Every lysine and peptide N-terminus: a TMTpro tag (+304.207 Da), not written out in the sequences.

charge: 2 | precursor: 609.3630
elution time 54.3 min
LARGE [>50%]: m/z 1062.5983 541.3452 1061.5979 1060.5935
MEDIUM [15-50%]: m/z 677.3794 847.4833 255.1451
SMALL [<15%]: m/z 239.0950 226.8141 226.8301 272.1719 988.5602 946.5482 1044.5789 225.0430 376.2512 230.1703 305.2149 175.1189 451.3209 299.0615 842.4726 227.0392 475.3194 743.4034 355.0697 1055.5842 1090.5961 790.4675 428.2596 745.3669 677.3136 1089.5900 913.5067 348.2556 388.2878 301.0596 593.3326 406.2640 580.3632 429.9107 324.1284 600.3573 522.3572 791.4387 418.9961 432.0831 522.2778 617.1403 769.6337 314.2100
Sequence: AVSDLGVPR (very high)
Modifications: only the fixed ones
Chemical formula: C47[13C]7H93N13[15N]2O16
Calculated monoisotopic mass: 1216.7100 Da
Matched intensity: 39%
Bond coverage: 7 of 8
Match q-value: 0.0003
Source protein: Bdellovibrio beta-sandwich domain-containing protein (Bd1045, Q6MP23)
Residues: 170-178
Protein's organism: Bdellovibrio bacteriovorus
Precursor neutral mass: 1216.711 Da
Assignments:
- y1 +R, 175.12
- y2 +P, 272.17
- y4 +GV, 428.26
- y5 +L, 541.35
- y7 +SD, 743.40
- y8 +V, 842.47
- b1 +A, 376.25
- b2 +V, 475.32
- b4 +SD, 677.38
- b5 +L, 790.47
- b6 +G, 847.48
- b7 +V, 946.55
- y2-NH3, 255.15
- a1, 348.26
- precursor-H2O(2+), 600.36
- whole tag, 305.21

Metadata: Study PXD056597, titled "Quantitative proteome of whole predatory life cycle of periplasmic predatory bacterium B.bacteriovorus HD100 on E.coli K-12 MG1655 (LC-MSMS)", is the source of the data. The sample analysed here came from Bdellovibrio bacteriovorus HD100. Sample conditions: strain: HD100 and K-12 MG1655; material: cell pellet; genotype: wild type; medium: Ca/HEPES buffer. Enzyme used for proteolysis: trypsin. Instrument for these spectra: Orbitrap Fusion Lumos.